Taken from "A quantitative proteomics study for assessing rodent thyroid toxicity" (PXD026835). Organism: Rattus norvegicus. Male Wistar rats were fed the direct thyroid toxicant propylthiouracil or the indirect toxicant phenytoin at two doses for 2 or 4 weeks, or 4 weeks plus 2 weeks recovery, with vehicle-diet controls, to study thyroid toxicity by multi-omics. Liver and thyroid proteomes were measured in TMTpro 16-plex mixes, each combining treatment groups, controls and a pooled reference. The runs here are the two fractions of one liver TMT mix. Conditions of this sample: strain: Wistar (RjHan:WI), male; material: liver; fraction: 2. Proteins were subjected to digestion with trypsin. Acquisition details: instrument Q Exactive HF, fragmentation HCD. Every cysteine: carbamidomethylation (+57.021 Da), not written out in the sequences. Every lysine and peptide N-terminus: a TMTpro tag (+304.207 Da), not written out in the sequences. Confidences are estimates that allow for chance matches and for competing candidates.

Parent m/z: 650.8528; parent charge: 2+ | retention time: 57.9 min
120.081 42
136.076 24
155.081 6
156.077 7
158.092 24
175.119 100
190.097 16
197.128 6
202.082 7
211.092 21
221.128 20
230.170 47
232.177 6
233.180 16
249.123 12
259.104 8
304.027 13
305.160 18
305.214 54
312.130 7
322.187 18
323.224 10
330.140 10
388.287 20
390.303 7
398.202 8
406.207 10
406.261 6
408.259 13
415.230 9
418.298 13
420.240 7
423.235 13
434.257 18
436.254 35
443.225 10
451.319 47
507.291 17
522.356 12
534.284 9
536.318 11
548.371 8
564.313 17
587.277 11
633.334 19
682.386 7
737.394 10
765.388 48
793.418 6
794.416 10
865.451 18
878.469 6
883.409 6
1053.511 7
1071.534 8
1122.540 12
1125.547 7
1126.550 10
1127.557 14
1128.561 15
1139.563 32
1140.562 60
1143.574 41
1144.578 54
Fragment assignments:
175.12 y1 +R
322.19 y2 +F
423.24 y3 +T
536.32 y4 +I
737.39 y6 +SN
794.42 y7 +G
865.45 y8 +A
436.25 b1 +M
507.29 b2 +A
564.31 b3 +G
765.39 b5 +SN
878.47 b6 +I
158.09 y1-17
305.16 y2-17
406.21 y3-17
633.33 b4-18
408.26 a1
259.10 int(GSN)
330.14 int(AGSN)
120.08 Imm-F
305.21 intact tag
Best candidate: MAGSNITFR
Match confidence: 99%
Modified residues: only the fixed ones
Formula: C50[13C]7H94N14[15N]2O16S
Explained intensity: 42%
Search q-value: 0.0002
Neutral mass: 1299.691 Da